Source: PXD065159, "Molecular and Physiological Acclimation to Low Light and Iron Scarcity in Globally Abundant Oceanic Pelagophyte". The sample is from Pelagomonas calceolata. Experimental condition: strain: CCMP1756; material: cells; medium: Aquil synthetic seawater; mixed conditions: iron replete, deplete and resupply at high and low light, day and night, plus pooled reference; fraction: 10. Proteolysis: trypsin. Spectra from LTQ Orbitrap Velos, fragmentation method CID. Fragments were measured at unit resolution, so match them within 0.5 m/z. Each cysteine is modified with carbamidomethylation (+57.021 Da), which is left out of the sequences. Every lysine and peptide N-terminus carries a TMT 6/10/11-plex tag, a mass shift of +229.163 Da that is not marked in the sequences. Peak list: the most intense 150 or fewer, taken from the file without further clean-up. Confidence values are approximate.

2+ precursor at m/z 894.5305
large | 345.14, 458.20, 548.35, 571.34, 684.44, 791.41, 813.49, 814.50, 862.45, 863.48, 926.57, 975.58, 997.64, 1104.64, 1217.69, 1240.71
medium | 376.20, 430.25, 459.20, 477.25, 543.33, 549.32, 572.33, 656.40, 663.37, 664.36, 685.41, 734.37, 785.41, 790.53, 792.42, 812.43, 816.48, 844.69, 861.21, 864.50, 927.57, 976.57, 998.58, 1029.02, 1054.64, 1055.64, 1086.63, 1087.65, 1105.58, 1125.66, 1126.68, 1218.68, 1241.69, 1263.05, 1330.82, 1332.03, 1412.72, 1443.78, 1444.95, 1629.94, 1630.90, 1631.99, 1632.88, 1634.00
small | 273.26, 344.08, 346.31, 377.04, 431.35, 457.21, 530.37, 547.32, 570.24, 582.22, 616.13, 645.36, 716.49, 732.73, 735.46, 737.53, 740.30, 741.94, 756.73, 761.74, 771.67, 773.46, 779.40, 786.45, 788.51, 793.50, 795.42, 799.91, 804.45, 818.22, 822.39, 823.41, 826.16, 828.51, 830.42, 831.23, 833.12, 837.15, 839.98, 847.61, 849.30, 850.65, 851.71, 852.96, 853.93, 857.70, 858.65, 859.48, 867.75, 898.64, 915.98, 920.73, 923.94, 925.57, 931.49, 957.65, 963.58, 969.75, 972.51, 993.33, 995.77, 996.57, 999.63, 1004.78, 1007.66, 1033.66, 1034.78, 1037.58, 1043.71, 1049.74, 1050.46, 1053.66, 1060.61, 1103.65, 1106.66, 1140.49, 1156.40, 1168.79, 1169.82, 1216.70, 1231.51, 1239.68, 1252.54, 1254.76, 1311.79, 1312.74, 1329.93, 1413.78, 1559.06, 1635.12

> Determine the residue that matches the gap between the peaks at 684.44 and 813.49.
Taking the difference yields 129.05, in agreement with glutamate (E), residue mass 129.04.

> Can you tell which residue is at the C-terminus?
Lysine, written K.

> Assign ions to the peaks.
376.20: y1
477.25: y2
548.35: y3
663.37: y4
734.37: y5
791.41: y6
862.45: y7
975.58: y8
1104.64: y9
1217.69: y10
1330.82: y11
1443.78: y12
345.14: b1
458.20: b2
571.34: b3
684.44: b4
813.49: b5
926.57: b6
997.64: b7
1054.64: b8
1125.66: b9
1240.71: b10
1311.79: b11
1412.72: b12
530.37: y3-H2O
645.36: y4-H2O
773.46: y6-H2O
1086.63: y9-H2O
795.42: b5-H2O
430.25: a2
543.33: a3
656.40: a4
377.04: y1 isotope
459.20: b2 isotope
549.32: y3 isotope
572.33: b3 isotope
664.36: y4 isotope
685.41: b4 isotope
735.46: y5 isotope
792.42: y6 isotope
814.50: b5 isotope
863.48: y7 isotope
927.57: b6 isotope
976.57: y8 isotope
998.58: b7 isotope
1055.64: b8 isotope
1105.58: y9 isotope
1126.68: b9 isotope
1218.68: y10 isotope
1241.69: b10 isotope
1413.78: b12 isotope
1444.95: y12 isotope

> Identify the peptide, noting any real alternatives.
DLLIEIAGADATK
P(correct): 99%

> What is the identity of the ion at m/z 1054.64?
m/z 1054.64 = b8; the first 8 residues (DLLIEIAG), charge 1+.

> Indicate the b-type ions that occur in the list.
b1, b2, b3, b4, b5, b6, b7, b8, b9, b10, b11 and b12.

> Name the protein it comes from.
GUN4-like domain-containing protein (PECAL_2P19340, A0A8J2WUJ4), residues 87 to 99.

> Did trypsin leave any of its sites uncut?
No site was missed.